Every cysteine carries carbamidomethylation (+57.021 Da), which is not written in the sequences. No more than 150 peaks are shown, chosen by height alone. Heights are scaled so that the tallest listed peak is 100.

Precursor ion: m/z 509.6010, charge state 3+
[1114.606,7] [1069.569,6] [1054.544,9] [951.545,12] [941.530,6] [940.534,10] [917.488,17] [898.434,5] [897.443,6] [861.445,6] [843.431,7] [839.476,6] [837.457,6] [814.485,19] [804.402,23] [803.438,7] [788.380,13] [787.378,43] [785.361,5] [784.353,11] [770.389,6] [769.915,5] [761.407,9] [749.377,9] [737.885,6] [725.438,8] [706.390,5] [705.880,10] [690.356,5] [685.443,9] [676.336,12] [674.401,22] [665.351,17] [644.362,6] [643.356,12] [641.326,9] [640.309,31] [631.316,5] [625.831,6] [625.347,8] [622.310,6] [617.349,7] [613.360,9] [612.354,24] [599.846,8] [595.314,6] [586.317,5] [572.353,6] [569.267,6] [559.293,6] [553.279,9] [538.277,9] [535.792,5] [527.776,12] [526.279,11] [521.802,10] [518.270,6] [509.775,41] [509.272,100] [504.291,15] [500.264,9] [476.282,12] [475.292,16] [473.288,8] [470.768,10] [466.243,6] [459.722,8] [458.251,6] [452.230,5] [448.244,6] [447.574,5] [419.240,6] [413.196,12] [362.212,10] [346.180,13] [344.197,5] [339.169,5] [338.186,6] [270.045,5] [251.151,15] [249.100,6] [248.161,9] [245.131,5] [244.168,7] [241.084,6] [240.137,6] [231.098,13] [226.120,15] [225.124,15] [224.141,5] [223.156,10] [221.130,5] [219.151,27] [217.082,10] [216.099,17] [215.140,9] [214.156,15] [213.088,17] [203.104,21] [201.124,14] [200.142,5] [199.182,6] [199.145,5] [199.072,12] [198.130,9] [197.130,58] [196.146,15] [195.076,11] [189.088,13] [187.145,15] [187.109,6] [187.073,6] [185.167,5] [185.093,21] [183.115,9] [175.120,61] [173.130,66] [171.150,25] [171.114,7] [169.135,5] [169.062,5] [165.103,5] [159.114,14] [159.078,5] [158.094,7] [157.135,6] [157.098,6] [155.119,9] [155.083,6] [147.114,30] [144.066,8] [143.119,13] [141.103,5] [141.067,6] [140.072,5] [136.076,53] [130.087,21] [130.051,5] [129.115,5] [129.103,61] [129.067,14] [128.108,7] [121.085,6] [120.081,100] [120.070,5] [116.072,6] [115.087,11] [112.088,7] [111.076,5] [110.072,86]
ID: QLDTETNLHLNTK [firm, 99%]
Modifications: none | Molecular formula: C64H107N19O24 | Intensity explained: 21% | Bonds covered: 9 of 12 | Source protein: Nucleoprotein TPR (TPR, P12270) | Position in protein: 879-891 | Residues the ladder does not order: Q1-T4
Fragment annotation: y1 at 147.114 | y2 at 248.161 | y3 at 362.212 | y4 at 475.292 | y5 at 612.354 | y6 at 725.438 | y7 at 839.476 | y8 at 940.534 | y8++ at 470.768 | y9 at 1069.569 | y1-H2O at 129.103 | y1-NH3 at 130.087 | y2-NH3++ at 116.072 | y3-H2O at 344.197 | y5-NH3 at 595.314 | y9-H2O++ at 526.279 | b2-H2O at 224.141 | b2-NH3 at 225.124 | b3-H2O at 339.169 | b5-H2O at 569.267 | b7-H2O at 784.353 | b8-H2O at 897.443 | b8-NH3 at 898.434 | b11-H2O++ at 631.316 | a2 at 214.156 | Imm-H at 110.072 | Imm-H 13C at 111.076 | y5 13C at 613.360 | b7-H2O 13C at 785.361 | y8 13C at 941.530

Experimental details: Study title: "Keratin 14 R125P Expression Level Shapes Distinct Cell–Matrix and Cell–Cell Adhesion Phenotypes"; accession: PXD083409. Material from Homo sapiens was analysed. Sample details: material: integrin adhesion complexes from keratinocytes; time: 72 h culture; extract: DTBP-crosslinked integrin adhesion complex isolation, in-gel trypsin digestion. Proteolytic enzyme: trypsin. The mass spectrometer used for acquisition was Q Exactive HF.